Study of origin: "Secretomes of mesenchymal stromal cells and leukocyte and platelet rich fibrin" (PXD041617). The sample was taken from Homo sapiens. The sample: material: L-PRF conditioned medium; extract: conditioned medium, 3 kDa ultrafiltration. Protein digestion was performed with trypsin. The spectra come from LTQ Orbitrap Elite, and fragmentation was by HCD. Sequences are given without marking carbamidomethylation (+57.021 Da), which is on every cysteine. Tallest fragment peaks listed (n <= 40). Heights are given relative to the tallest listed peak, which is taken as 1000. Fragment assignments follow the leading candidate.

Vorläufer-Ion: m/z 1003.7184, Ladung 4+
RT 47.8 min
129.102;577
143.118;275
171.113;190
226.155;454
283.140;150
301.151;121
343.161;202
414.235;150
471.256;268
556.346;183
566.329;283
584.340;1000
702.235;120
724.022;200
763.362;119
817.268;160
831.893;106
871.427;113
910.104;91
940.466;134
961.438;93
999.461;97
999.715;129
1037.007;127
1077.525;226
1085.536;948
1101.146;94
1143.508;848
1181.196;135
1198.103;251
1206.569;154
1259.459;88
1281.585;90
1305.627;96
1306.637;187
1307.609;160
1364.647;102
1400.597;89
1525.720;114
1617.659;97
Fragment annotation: 940.466 is y_7, 1077.525 is y_8, 1206.569 is y_9, 1305.627 is y_10, 1525.720 is y_12, 763.362 is y_12^2, 831.893 is y_13^2, 1037.007 is y_17^2, 1085.536 is y_18^2, 724.022 is y_18^3, 1198.103 is y_20^2, 1306.637 is y_22^2, 871.427 is y_22^3, 1143.508 is y_29^3, 1181.196 is y_30^3, 171.113 is b_2, 343.161 is b_4, 471.256 is b_5, 584.340 is b_6, 1400.597 is b_13, 1617.659 is b_15, 129.102 is y_1-H2O, 566.329 is b_6-H2O, 143.118 is a_2, 556.346 is a_6, 999.461 is parent-NH3^4, 226.155 is internal PK, 301.151 is internal GDK, 414.235 is internal GDKL, 702.235 is internal PECEAD, 999.715 is parent-NH3^4 iso1
Ranking:
#1 AVGDKLPECEADDGCPKPPEIAHGYVEHSVRYQCK 90%
Molecular formula: C171H263N49O57S3 | Calculated monoisotopic mass: 4010.8350 Da | Error: +2.4 ppm | Share of listed intensity explained: 89% | Bonds covered: 14 of 34 | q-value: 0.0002 | Protein: Haptoglobin (HP, P00738) | Protein positions: 78-112 | Neutral mass: 4010.844 Da | Order not shown by the fragments: A1-V2, G3-D4, P7-D13, G14-C15, P16-K17, P19-A22, G24-Y25, S29-K35